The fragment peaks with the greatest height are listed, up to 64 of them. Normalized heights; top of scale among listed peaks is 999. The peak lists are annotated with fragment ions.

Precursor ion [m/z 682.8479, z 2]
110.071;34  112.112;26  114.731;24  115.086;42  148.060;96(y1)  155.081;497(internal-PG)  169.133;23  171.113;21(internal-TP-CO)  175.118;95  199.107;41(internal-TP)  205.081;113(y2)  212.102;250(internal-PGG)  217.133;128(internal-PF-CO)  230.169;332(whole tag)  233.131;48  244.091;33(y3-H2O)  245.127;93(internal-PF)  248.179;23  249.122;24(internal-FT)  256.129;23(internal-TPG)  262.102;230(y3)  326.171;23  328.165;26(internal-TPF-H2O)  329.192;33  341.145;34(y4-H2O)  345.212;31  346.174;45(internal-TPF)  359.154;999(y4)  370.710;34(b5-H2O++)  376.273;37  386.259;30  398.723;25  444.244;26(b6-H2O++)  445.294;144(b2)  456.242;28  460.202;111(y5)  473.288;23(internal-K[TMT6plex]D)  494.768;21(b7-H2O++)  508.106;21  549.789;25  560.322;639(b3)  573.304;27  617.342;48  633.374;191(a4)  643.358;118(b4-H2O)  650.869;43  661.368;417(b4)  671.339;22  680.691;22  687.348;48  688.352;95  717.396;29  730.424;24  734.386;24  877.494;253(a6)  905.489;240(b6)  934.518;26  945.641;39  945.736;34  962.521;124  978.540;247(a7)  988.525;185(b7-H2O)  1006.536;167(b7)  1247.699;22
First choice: SK[TMT6plex]DTPFTPGGE 0.99
PTMs: a TMT 6/10/11-plex tag on K2; Elemental formula: C57[13C]4H94N13[15N]O21; Calculated mass: 1363.6823 Da; Cleavages seen: 8 of 10; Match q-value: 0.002; Neutral mass: 1363.681 Da; Order not fixed by the main ion series: S1-K2, P5-F6

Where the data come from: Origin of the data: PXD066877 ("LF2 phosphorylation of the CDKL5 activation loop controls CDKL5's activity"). The sample material stems from Chlamydomonas reinhardtii. The protease used was trypsin. Tandem mass spectra were obtained by HCD.